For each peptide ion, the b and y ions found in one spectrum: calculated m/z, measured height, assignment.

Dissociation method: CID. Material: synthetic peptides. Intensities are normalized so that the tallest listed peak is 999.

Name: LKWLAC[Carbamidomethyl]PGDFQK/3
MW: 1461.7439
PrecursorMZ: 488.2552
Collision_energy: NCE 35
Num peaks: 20
242.186 40 b2
346.174 609 y6++
386.712 579 b6++
422.240 30 y3
426.189 280 y7++
428.266 20 b3
435.239 10 b7++
461.708 120 y8++
463.749 20 b8++
521.263 20 b9++
537.267 30 y4
541.350 100 b4
594.288 60 y5
611.290 190 y10++
612.387 150 b5
658.826 20 b11++
675.337 60 y11++
691.341 999 y6
772.417 210 b6
851.372 20 y7

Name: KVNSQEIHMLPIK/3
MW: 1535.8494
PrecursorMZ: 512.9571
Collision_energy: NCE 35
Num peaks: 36
147.113 34 y1
171.610 11 b3++
215.126 46 b4++
228.171 34 b2
235.670 46 y4++
260.197 34 y2
279.156 34 b5++
301.191 34 y5++
342.214 34 b3
343.677 69 b6++
357.250 276 y3
369.720 379 y6++
400.219 46 b7++
426.262 379 y7++
429.246 57 b4
468.749 356 b8++
470.334 230 y4
490.784 230 y8++
534.269 218 b9++
554.813 46 y9++
557.304 57 b5
590.811 402 b10++
598.329 195 y10++
601.374 333 y5
639.337 333 b11++
655.350 827 y11++
686.347 356 b6
695.879 586 b12++
704.884 999 y12++
738.433 230 y6
799.431 172 b7
851.517 57 y7
936.490 23 b8
980.560 23 y8
1067.530 11 b9
1180.614 57 b10

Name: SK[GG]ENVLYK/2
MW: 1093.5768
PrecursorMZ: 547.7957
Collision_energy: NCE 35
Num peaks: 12
310.176 310 y2
330.177 200 b2
423.260 330 y3
459.220 120 b3
504.280 130 y7++
522.329 70 y4
573.263 20 b4
636.372 220 y5
672.331 180 b5
765.414 999 y6
785.415 330 b6
948.479 230 b7

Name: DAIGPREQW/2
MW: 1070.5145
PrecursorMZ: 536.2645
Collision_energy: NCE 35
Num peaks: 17
187.071 80 b2
205.097 110 y1
300.155 240 b3
333.156 20 y2
357.177 150 b4
358.180 30 y5++
386.690 110 y6++
434.220 30 b8++
443.233 749 y7++
462.198 10 y3
478.751 20 y8++
610.331 30 b6
715.352 320 y5
739.373 40 b7
772.374 999 y6
867.432 290 b8
885.458 40 y7

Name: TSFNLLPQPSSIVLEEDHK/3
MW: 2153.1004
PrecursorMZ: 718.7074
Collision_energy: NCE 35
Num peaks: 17
284.172 20 y2
450.198 20 b4
528.241 30 y4
563.282 80 b5
627.322 30 y11++
657.284 20 y5
676.366 130 b6
691.352 40 y12++
739.878 999 y13++
770.368 20 y6
796.420 599 y14++
852.962 140 y15++
901.478 20 b8
909.983 160 y16++
983.518 90 y17++
1004.505 10 b18++
1253.637 40 y11

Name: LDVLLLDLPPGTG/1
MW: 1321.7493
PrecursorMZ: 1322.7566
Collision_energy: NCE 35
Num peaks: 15
428.214 999 y5
441.271 30 b4
541.298 120 y6
554.355 110 b5
656.325 400 y7
667.439 300 b6
769.409 50 y8
782.466 410 b7
882.493 30 y9
895.550 679 b8
992.603 120 b9
1089.655 30 b10
1146.677 100 b11
1209.672 60 y12
1247.725 410 b12

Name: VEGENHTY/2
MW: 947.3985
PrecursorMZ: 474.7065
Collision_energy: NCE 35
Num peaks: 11
182.081 351 y1
229.118 27 b2
283.129 175 y2
384.170 95 b7++
415.182 364 b4
420.188 310 y3
425.172 40 y7++
529.225 95 b5
534.231 999 y4
666.284 189 b6
767.332 554 b7

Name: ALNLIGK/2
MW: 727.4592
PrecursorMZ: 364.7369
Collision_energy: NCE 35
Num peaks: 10
185.128 280 b2
204.134 130 y2
299.171 50 b3
317.218 80 y3
329.218 20 y6++
412.255 70 b4
430.302 90 y4
525.340 80 b5
544.345 999 y5
657.429 30 y6

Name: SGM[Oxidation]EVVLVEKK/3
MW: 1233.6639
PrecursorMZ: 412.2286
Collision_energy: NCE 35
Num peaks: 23
138.108 20 y2++
145.061 80 b2
147.113 40 y1
252.163 60 y4++
275.208 160 y2
292.096 40 b3
308.705 210 y5++
358.239 70 y6++
404.250 270 y3
407.773 20 y7++
421.139 30 b4
472.295 230 y8++
503.319 360 y4
520.207 200 b5
544.786 20 b10++
545.812 999 y9++
574.323 529 y10++
616.403 260 y5
619.276 220 b6
715.471 50 y6
732.360 100 b7
814.540 10 y7
831.428 10 b8

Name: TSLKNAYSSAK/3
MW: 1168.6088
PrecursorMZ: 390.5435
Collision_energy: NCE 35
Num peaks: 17
147.113 45 y1
189.087 164 b2
196.611 15 y4++
218.150 45 y2
278.142 75 y5++
305.182 75 y3
308.177 60 b6++
313.661 30 y6++
392.214 15 y4
433.224 30 b8++
434.730 119 y8++
491.272 999 y9++
534.788 253 y10++
544.309 15 b5
555.277 119 y5
615.346 134 b6
740.357 30 y7

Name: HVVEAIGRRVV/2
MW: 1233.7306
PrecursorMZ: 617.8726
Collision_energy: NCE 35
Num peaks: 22
237.135 459 b2
336.203 115 b3
373.256 131 y3
385.753 82 y7++
431.748 16 b8++
450.275 49 y8++
465.246 262 b4
499.809 508 y9++
509.799 999 b9++
529.357 82 y4
536.283 197 b5
549.343 147 y10++
559.333 590 b10++
586.378 164 y5
649.367 115 b6
699.462 49 y6
706.388 33 b7
770.500 426 y7
862.489 82 b8
899.542 82 y8
998.611 164 y9
1097.679 33 y10

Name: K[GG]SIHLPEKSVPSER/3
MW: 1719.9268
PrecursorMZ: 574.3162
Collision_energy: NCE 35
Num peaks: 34
175.119 40 y1
244.627 40 y4++
294.161 20 y5++
304.162 10 y2
330.177 40 b2
337.677 20 y6++
347.206 30 b5++
391.194 30 y3
395.732 40 b6++
401.725 50 y7++
443.261 70 b3
460.253 100 b7++
466.246 50 y8++
488.246 999 y4
514.772 529 y9++
524.301 360 b8++
567.817 210 b9++
580.320 60 b4
587.315 160 y5
617.351 360 b10++
639.844 130 y11++
665.878 60 b11++
674.347 470 y6
693.404 340 b5
696.386 360 y12++
709.394 30 b12++
739.902 230 y13++
773.915 50 b13++
790.457 30 b6
802.442 80 y7
919.500 190 b7
931.484 30 y8
1028.537 70 y9
1047.595 20 b8

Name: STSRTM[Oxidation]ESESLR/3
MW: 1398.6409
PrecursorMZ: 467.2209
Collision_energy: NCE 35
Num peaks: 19
175.119 129 y1
189.087 32 b2
296.158 64 y5++
340.655 64 b6++
375.235 290 y3
405.177 226 b7++
432.220 97 b4
434.197 97 y7++
448.693 161 b8++
484.721 97 y8++
504.278 354 y4
513.214 129 b9++
562.772 193 y9++
591.310 226 y5
606.288 419 y10++
613.272 999 b11++
656.812 161 y11++
680.303 32 b6
720.352 161 y6